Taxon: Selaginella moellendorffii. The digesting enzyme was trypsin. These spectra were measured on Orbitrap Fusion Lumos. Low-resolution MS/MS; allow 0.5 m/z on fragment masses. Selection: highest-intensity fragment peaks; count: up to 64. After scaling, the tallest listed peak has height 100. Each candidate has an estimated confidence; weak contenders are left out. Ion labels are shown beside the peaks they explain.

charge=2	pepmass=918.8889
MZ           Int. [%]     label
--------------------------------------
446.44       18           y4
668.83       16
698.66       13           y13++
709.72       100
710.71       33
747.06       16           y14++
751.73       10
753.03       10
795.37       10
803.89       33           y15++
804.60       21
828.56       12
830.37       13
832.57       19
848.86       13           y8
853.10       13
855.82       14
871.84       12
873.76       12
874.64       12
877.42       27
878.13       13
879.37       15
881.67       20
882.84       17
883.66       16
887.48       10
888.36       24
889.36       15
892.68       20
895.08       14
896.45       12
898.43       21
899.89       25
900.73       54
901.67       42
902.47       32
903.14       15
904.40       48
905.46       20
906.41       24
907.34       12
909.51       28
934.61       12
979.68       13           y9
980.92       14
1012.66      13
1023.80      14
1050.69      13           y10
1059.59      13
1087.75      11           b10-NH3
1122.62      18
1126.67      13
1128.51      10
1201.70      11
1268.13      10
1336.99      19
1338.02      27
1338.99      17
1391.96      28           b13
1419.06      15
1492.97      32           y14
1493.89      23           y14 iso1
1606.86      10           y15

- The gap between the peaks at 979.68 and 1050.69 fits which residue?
  Spacing 71.01 -> alanine (A), residue mass 71.04.

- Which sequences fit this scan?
  MVNPEDTAMDEGTPDSK
Match probability: 95%

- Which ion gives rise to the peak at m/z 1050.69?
  m/z 1050.69 corresponds to y10, i.e. the last 10 residues (AMDEGTPDSK), charge 1+.